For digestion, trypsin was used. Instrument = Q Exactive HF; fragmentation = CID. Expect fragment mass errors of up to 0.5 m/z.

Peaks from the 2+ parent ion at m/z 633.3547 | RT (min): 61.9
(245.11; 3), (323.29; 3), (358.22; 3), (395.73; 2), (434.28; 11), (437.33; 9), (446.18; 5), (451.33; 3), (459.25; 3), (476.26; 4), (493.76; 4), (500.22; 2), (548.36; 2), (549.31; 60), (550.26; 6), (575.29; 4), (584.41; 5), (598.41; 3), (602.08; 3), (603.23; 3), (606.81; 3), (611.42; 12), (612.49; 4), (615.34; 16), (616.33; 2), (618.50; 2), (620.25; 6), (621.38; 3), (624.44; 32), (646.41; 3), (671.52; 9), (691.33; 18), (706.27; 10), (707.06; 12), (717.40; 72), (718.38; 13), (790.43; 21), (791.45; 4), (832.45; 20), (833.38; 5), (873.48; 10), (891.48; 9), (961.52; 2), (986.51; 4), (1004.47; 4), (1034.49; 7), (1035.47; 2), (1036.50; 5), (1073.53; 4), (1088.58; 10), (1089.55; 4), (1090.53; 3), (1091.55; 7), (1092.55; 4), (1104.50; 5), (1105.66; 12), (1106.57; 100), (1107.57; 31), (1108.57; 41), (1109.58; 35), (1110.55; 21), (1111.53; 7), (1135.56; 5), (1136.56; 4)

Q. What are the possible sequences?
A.
- (tmtpro)-EDAALSISR, 99%

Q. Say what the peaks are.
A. 575.29 y5, 646.41 y6, 717.40 y7, 832.45 y8, 434.28 b1, 549.31 b2, 620.25 b3, 691.33 b4, 891.48 b6, 1004.47 b7, 1091.55 b8, 245.11 y2-NH3, 358.22 y3-NH3, 873.48 b6-H2O, 986.51 b7-H2O, 1073.53 b8-H2O, 624.44 prec-H2O^2+, 550.26 b2 13C, 718.38 y7 13C, 833.38 y8 13C, 1092.55 b8 13C

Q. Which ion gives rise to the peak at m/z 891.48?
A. m/z 891.48 is identified as b6, representing the first 6 residues (EDAALS), charge 1+.